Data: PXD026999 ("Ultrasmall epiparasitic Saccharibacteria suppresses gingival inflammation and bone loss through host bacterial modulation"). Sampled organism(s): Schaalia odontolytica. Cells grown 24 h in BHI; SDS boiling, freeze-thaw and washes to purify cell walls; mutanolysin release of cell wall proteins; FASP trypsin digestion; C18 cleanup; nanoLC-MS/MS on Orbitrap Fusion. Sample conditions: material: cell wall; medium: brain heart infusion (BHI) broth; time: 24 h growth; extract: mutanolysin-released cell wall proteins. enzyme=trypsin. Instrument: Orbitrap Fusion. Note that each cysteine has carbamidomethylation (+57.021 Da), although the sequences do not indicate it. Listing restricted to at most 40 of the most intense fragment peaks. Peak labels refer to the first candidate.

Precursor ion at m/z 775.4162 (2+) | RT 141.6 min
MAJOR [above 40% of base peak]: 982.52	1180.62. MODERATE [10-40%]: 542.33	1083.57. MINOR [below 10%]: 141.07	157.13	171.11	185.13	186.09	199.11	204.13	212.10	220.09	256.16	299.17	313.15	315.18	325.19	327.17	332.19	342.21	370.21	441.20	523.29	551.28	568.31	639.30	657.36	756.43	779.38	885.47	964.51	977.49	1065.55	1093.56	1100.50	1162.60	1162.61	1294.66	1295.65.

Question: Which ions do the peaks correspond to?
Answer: 157.13 a2; 171.11 IG internal; 185.13 b2; 186.09 AN internal; 199.11 PT internal; 204.13 y2; 212.10 NP internal; 256.16 b3; 299.17 LAN internal; 313.15 NPT internal; 332.19 y4; 342.21 a4; 370.21 b4; 441.20 PEVD internal; 542.33 y6; 551.28 b6-17; 568.31 b6; 639.30 PTPEVD internal; 657.36 y7; 756.43 y8; 885.47 y9; 964.51 y10-18; 982.52 y10; 1065.55 y11-18; 1083.57 y11; 1162.61 y12-18; 1180.62 y12; 1294.66 y13

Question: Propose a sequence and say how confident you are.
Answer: {"ALANPTPEVDPIGAGK": 0.99}

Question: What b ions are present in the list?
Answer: b2, b3, b4 and b6.

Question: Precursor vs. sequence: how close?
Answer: The m/z should be 775.4147 in theory, so the error is +2.0 ppm.

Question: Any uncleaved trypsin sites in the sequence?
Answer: There are none.